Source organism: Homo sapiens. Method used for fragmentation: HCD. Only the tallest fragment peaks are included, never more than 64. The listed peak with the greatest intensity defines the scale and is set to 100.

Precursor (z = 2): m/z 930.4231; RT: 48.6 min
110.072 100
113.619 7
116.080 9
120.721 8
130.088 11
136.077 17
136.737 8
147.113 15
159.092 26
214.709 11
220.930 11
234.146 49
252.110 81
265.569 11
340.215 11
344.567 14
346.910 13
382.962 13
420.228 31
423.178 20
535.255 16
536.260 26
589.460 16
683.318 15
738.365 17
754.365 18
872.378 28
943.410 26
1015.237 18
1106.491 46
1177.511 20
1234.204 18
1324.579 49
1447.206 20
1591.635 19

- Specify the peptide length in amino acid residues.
  It contains 16 residues.

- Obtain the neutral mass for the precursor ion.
  Computed: 1858.832 Da. Method: (m/z − 1.00728) × 2.

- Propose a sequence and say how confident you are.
  HNGNIFAYASSYDWSK
P(correct): 0.99
Next best: none in contention

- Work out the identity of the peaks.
  110.072 is immonium H, 130.088 is y1-NH3, 136.077 is immonium Y, 147.113 is y1, 159.092 is immonium W, 234.146 is y2, 252.110 is b2, 420.228 is y3, 423.178 is b4, 535.255 is y4, 536.260 is b5, 683.318 is b6, 754.365 is b7, 872.378 is y7, 943.410 is y8, 1106.491 is y9, 1177.511 is y10, 1324.579 is y11

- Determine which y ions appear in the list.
  y1, y2, y3, y4, y7, y8, y9, y10 and y11.

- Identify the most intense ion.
  The identity of the m/z 110.072 peak is immonium H: the immonium ion of histidine.